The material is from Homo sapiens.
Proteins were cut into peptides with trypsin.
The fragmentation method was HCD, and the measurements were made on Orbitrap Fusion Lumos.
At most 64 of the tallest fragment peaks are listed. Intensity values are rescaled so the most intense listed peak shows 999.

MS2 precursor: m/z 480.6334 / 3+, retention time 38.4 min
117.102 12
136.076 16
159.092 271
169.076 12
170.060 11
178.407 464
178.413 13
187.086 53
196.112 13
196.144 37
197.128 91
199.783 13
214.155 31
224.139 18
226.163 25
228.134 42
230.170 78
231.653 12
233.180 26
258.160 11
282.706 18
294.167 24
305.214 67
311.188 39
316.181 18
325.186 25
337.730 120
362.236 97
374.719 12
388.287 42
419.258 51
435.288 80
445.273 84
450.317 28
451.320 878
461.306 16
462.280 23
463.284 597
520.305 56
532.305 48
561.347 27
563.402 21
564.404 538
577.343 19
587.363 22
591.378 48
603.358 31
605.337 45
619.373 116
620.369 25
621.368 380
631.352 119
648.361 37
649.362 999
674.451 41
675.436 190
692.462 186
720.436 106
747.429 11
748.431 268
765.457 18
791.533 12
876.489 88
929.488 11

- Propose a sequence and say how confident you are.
  [+304.2071]-GTWVQLK[+304.2071]
Confidence: confident, 99%
Other possibilities: none found

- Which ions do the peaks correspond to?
  - W immonium, 159.092
- y1++, 226.163
- internal-VQ, 228.134
- y2++, 282.706
- whole tag, 305.214
- b1, 362.236
- a2, 435.288
- b2-H2O, 445.273
- y1, 451.320
- b2, 463.284
- y2, 564.404
- a3, 621.368
- b3-H2O, 631.352
- b3, 649.362
- y3-H2O, 674.451
- y3-NH3, 675.436
- y3, 692.462
- a4, 720.436
- b4, 748.431
- y4, 791.533
- b5, 876.489

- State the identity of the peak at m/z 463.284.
  m/z 463.284, ion b2, the first 2 residues (GT), charge 1+.

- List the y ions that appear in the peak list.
  y1, y2, y3 and y4.